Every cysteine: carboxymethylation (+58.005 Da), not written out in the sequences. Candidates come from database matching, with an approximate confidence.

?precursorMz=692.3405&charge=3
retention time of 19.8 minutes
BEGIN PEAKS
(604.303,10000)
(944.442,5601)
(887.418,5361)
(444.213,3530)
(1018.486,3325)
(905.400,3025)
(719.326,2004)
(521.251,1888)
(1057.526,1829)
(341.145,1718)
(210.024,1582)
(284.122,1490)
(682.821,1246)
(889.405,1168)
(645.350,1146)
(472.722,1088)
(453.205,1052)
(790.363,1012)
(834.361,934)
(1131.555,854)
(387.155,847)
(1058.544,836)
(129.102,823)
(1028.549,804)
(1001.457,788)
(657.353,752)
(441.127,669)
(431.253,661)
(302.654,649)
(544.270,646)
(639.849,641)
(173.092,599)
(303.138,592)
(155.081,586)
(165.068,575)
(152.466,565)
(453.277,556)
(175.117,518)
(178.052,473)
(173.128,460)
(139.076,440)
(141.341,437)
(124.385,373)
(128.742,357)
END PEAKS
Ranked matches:
1) SCLKNTEALLGPADPSASSR, very likely
Molecular formula: C85H143N25O33S | Monoisotopic mass: 2074.0001 Da | Error: -0.2 ppm | Explained intensity: 70% | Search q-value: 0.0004 | Protein's organism: Homo sapiens | Measured neutral mass: 2074.000 Da | Stretches of unproven order: S1-E7, P15-S19
Peaks accounted for: y6 at 604.303 | y10 at 944.442 | y9 at 887.418 | y9²⁺ at 444.213 | b9 at 1018.486 | b8 at 905.400 | y7 at 719.326 | y11 at 1057.526 | int GPAD at 341.145 | int PAD at 284.122 | y10²⁺ at 472.722 | b8²⁺ at 453.205 | y8 at 790.363 | b7 at 834.361 | b10 at 1131.555 | b9-NH3 at 1001.457 | y6²⁺ at 302.654 | int GP at 155.081 | y1 at 175.117

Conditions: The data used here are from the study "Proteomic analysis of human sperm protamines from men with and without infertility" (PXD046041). The analysed material came from Homo sapiens. The proteins underwent trypsin digestion. Instrument: Orbitrap Fusion Lumos.